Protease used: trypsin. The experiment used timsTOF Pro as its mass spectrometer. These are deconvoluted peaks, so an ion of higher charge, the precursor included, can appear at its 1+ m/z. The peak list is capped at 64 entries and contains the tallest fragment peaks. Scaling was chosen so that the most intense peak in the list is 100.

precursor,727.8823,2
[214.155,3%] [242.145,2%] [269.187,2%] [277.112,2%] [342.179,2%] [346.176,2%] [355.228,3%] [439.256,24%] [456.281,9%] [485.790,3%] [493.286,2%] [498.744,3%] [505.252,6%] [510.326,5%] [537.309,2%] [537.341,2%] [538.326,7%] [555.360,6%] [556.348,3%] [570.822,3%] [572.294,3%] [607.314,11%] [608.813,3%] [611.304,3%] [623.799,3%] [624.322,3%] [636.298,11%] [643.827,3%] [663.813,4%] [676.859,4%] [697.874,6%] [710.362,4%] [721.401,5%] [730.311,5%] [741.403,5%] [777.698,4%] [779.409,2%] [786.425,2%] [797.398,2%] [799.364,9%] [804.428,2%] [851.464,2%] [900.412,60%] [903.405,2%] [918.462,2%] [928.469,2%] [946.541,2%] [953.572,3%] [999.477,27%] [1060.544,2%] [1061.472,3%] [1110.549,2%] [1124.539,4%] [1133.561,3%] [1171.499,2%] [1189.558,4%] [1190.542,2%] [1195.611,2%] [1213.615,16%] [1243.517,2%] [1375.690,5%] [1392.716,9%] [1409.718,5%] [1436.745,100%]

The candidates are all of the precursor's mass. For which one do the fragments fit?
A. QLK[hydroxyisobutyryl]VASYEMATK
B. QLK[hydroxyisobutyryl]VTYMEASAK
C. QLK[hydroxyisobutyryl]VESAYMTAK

It is B, QLK[hydroxyisobutyryl]VTYMEASAK.

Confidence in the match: probable
Annotated peaks:
505.252 y5
636.298 y6
799.364 y7
900.412 y8
999.477 y9
1213.615 y10
607.314 y10++
456.281 b3
555.360 b4
1195.611 y10-H2O
439.256 b3-NH3
537.341 b4-H2O
538.326 b4-NH3
1133.561 b9-NH3
214.155 a2